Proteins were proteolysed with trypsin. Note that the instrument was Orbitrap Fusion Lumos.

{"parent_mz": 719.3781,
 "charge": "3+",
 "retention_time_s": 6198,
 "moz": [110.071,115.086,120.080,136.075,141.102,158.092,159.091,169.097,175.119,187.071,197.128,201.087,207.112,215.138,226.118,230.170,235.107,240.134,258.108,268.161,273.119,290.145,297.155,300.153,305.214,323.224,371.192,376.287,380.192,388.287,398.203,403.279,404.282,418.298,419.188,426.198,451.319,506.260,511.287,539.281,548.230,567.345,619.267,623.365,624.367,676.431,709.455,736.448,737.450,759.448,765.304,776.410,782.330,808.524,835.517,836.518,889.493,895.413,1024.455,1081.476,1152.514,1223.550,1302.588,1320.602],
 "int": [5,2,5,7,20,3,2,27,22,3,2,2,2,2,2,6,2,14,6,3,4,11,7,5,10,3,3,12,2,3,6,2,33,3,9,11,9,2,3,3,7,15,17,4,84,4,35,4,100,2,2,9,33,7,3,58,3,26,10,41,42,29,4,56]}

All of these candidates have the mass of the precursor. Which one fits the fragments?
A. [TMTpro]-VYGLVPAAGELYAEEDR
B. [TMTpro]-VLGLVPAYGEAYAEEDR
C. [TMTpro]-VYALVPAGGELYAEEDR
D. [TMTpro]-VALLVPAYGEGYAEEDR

It's A: [TMTpro]-VYGLVPAAGELYAEEDR. Matching the b and y ions to the spectrum gives 17 for A, 7 for B, 11 for C and 7 for D.

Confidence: 0.99
Fragment ions:
Y immonium	136.075
int PA-CO	141.102
y1-NH3	158.092
int PA	169.097
y1	175.119
int GE	187.071
int VP	197.128
int AE	201.087
int YA-CO	207.112
int YA	235.107
int PAA	240.134
int AGE	258.108
y2-NH3	273.119
y2	290.145
int PAAG	297.155
int GEL	300.153
whole tag	305.214
int AGEL	371.192
a1	376.287
b1	404.282
y3	419.188
int PAAGE	426.198
int PAAGEL	539.281
y4	548.230
b2	567.345
y5	619.267
b3	624.367
a4	709.455
b4	737.450
y6-NH3	765.304
y6	782.330
a5	808.524
b5	836.518
y7	895.413
y8	1024.455
y9	1081.476
y10	1152.514
y11	1223.550
y12-H2O	1302.588
y12	1320.602